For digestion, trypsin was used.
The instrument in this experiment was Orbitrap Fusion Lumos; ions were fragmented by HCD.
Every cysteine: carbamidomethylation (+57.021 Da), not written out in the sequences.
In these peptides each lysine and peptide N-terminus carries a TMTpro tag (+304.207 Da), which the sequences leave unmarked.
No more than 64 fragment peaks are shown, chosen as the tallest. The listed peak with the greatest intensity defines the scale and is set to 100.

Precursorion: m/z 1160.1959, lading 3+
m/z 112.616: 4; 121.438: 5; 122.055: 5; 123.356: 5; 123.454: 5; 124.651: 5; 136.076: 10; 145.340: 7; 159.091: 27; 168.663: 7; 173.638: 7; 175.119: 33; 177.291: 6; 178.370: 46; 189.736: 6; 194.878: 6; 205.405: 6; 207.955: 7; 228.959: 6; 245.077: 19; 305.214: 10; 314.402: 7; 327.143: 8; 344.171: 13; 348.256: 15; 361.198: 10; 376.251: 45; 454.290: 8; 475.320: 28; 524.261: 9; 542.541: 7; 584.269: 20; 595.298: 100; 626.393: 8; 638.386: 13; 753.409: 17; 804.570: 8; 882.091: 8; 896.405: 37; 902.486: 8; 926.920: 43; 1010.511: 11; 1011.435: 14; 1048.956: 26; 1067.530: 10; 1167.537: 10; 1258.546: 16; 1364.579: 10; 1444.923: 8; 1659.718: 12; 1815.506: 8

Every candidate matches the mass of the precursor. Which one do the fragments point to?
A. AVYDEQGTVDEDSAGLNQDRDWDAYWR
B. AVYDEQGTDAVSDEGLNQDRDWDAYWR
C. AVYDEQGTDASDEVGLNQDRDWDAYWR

A
Ion matches (b and y): 16 for A, 14 for B and 14 for C.

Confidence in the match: 99%
Annotation: 136.076 (immonium Y), 159.091 (immonium W), 175.119 (y_1), 245.077 (int. DE), 305.214 (tag ion), 344.171 (y_2-NH3), 348.256 (a_1), 361.198 (y_2), 376.251 (b_1), 475.320 (b_2), 524.261 (y_3), 584.269 (y_8++), 595.298 (y_4), 638.386 (b_3), 753.409 (b_4), 896.405 (y_6), 926.920 (y_15++), 1010.511 (b_6), 1011.435 (y_7), 1048.956 (y_17++), 1067.530 (b_7), 1167.537 (y_8)